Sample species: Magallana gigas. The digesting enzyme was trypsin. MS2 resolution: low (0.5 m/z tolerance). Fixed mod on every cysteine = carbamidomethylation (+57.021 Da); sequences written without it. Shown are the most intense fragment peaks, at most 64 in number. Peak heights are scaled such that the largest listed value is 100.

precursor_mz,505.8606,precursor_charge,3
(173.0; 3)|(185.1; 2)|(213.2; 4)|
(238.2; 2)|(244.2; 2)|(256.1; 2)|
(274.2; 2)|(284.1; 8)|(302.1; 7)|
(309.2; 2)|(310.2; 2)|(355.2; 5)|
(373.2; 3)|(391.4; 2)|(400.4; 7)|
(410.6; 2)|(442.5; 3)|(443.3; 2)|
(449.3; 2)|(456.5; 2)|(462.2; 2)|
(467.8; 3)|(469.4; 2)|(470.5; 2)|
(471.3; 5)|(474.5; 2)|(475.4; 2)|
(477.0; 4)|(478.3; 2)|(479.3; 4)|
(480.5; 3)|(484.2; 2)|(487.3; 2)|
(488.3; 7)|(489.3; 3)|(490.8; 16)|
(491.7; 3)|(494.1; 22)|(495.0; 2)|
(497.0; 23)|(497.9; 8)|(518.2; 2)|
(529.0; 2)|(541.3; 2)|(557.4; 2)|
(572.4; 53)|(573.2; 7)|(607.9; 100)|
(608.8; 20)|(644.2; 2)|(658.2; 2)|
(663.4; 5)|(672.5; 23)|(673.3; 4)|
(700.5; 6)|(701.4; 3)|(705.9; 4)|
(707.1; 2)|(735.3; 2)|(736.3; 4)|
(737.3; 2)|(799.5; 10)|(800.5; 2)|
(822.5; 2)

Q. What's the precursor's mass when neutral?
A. 1514.560 Da; that is (m/z − 1.00728) times 3.

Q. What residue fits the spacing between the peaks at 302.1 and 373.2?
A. The interval measures 71.1 and matches alanine (A), residue mass 71.0.

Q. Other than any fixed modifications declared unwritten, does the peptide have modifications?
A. None to report.

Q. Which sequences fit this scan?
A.
1) DGEAYCEEDYHK - very high

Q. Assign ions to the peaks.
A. 173.0 -> b2; 284.1 -> y2; 302.1 -> b3; 355.2 -> b4-H2O; 373.2 -> b4; 490.8 -> y7²⁺; 572.4 -> y8²⁺; 607.9 -> y9²⁺; 672.5 -> y10²⁺

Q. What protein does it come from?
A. Paxillin (CGI_10022346, K1QUU3), residues 358 to 369 (shared; other genes: 4).

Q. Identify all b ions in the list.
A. b2, b3 and b4.

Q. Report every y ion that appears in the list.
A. y2, y7, y8, y9 and y10.

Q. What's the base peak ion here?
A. It is y9²⁺ at m/z 607.9: the last 9 residues (AYCEEDYHK), charge 2+.